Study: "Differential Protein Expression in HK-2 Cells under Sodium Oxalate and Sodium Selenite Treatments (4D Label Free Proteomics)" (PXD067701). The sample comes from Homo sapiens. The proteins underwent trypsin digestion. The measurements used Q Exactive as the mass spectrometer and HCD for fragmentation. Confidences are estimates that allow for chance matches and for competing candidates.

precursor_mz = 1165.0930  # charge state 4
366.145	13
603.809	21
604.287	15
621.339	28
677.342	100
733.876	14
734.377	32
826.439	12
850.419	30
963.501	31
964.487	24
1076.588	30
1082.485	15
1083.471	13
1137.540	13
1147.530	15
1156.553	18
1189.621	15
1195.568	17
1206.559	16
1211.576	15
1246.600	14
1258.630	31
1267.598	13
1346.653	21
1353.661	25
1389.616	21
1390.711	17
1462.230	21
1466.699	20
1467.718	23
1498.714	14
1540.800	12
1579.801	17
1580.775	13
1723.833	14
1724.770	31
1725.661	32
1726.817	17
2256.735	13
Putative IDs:
#1 HQELLSQQQNFILATQSAQAFLDQHGHNLTPEEQQMLQQK: 90%
Precursor error: +13.9 ppm
Share of listed intensity explained: 38%
Source protein: Microtubule-actin cross-linking factor 1, isoforms 1/2/3/4/5 (MACF1, Q9UPN3)
Protein's organism: Homo sapiens
Order not fixed by the main ion series: H1-L5, S6-Q8, Q9-N10, A14-Q19, A20-F21, L22-G26, H27-T30, P31-K40
Marked peaks: [(603.809, "b10++"), (621.339, "b5"), (677.342, "b11++"), (733.876, "b12++"), (964.487, "b8"), (1137.540, "y19++"), (1246.600, "y21++"), (1258.630, "y10"), (1353.661, "b11"), (1467.718, "b26++"), (1579.801, "b13"), (1723.833, "y14")]